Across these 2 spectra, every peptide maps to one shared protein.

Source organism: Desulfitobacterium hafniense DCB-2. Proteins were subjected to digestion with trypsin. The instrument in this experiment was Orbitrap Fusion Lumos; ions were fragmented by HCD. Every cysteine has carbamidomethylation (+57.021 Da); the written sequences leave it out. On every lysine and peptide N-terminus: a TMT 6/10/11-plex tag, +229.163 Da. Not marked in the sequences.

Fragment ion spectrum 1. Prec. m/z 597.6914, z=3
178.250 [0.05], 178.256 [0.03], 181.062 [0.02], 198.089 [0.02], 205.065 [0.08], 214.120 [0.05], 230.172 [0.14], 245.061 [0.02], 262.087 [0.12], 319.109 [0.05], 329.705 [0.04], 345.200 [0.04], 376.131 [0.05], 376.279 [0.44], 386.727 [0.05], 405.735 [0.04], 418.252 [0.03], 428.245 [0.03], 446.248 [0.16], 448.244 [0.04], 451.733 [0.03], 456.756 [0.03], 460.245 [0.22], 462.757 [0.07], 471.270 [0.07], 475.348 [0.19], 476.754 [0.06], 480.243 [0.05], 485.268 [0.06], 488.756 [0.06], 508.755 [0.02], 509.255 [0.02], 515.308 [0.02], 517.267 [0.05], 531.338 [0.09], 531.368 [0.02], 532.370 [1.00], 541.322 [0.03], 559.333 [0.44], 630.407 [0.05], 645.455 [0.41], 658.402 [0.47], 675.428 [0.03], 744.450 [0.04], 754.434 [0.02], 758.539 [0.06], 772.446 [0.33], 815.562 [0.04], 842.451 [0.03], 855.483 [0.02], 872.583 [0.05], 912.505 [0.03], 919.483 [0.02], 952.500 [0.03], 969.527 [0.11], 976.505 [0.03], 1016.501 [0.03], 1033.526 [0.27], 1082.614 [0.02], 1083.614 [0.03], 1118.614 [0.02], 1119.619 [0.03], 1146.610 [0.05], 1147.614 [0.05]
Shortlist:
1) DTIVNM(+15.99)GGLLGVK | confident
Marked peaks: 376.279 is y1, 475.348 is y2, 532.370 is y3, 645.455 is y4, 758.539 is y5, 815.562 is y6, 872.583 is y7, 345.200 is b1, 446.248 is b2, 559.333 is b3, 658.402 is b4, 772.446 is b5, 919.483 is b6, 976.505 is b7, 1033.526 is b8, 1146.610 is b9, 541.322 is b3-18, 754.434 is b5-18, 855.483 is b6-64, 912.505 is b7-64, 969.527 is b8-64, 1016.501 is b8-17, 1082.614 is b9-64, 418.252 is a2, 531.338 is a3, 630.407 is a4, 744.450 is a5, 1118.614 is a9, 205.065 is M(+15.99)G internal, 214.120 is VN internal, 262.087 is NM(+15.99) internal, 319.109 is NM(+15.99)G internal, 376.131 is NM(+15.99)GG internal, 230.172 is tag ion, 1083.614 is b9-64 M+1, 1147.614 is b9 M+1

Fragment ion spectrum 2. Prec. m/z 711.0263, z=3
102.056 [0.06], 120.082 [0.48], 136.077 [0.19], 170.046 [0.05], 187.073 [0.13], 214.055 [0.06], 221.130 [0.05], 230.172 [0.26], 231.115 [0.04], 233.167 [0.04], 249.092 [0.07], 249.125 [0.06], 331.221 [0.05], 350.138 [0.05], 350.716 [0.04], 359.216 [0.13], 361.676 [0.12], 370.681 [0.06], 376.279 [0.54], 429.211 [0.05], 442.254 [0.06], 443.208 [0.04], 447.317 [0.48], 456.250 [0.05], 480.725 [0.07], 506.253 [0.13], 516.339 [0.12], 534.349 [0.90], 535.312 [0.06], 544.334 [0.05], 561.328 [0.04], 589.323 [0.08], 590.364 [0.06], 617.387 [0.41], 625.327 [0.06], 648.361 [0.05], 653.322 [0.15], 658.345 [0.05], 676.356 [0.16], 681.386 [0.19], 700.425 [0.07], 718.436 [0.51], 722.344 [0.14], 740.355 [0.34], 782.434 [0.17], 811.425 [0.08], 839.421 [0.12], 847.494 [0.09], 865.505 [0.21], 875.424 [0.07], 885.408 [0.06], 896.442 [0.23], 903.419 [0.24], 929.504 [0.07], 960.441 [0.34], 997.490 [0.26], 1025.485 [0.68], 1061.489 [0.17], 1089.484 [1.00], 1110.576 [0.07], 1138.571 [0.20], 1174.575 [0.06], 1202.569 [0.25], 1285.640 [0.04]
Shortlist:
1) EM(+15.99)FSYGELFTM(+15.99)SAK | confident
Marked peaks: 376.279 is y1, 447.317 is y2, 534.349 is y3, 681.386 is y4, 782.434 is y5, 929.504 is y6, 359.216 is b1, 506.253 is b2, 653.322 is b3, 740.355 is b4, 903.419 is b5, 960.441 is b6, 1089.484 is b7, 1202.569 is b8, 516.339 is y3-18, 617.387 is y4-64, 718.436 is y5-64, 865.505 is y6-64, 456.250 is y6-18(2+), 442.254 is b2-64, 589.323 is b3-64, 676.356 is b4-64, 722.344 is b4-18, 839.421 is b5-64, 885.408 is b5-18, 896.442 is b6-64, 1025.485 is b7-64, 1138.571 is b8-64, 1285.640 is b9-64, 331.221 is a1, 625.327 is a3, 875.424 is a5, 1061.489 is a7, 1174.575 is a8, 187.073 is GE internal, 221.130 is FT-28 internal, 231.115 is FT-18 internal, 249.092 is TM(+15.99) internal, 249.125 is FT internal, 350.138 is YGE internal, 102.056 is imm. E, 120.082 is imm. F, 136.077 is imm. Y, 230.172 is tag ion

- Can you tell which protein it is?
  Tryptophanase (tnaA, Q24Q61).

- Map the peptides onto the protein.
  EMFSYGELFTMSAK (250-263), DTIVNMGGLLGVK (265-277).

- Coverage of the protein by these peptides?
  A total of 27 of 467 residues (6%).